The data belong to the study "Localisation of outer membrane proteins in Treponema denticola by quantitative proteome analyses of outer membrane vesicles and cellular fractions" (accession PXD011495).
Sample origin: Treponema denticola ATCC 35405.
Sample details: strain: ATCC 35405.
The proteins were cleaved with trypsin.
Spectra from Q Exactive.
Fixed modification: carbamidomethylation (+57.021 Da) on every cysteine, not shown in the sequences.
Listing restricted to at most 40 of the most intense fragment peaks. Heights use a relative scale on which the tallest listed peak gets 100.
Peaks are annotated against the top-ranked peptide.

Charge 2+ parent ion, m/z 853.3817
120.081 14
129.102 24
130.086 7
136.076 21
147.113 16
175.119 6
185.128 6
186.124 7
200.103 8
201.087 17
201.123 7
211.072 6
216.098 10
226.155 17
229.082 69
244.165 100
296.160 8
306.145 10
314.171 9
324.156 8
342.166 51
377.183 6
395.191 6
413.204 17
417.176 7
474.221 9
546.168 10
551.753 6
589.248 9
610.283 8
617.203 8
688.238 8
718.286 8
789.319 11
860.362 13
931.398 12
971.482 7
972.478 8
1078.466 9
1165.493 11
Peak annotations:
244.165	y2
229.082	b2
342.166	b3
129.102	y1-H2O
201.087	a2
413.204	b4
226.155	y2-H2O
147.113	y1
120.081	immonium F
860.362	y8
931.398	y9
1165.493	y11
789.319	y7
216.098	internal QS
306.145	internal SFA
474.221	y4
589.248	y5
314.171	a3
1078.466	y10
324.156	b3-H2O
200.103	internal AQ
718.286	y6
610.283	b6-H2O
130.086	y1-NH3
185.128	internal IA
377.183	internal SFAA
395.191	b4-H2O
211.072	b2-H2O
Call: [Acetyl]-ADIAQSFAAAEDDDPK (confidence 0.85); else another sequence or form (confidence 0.15)
Elemental formula: C72H108N18O30; Precursor mass error: +0.6 ppm; Matched intensity: 83%; Cleavages seen: 13 of 15; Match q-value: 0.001; Protein: Cytoplasmic filament protein A (cfpA, Q73PF7); Protein's organism: Treponema denticola; Observed mass: 1704.749 Da; Residues the ladder does not order: A1-D2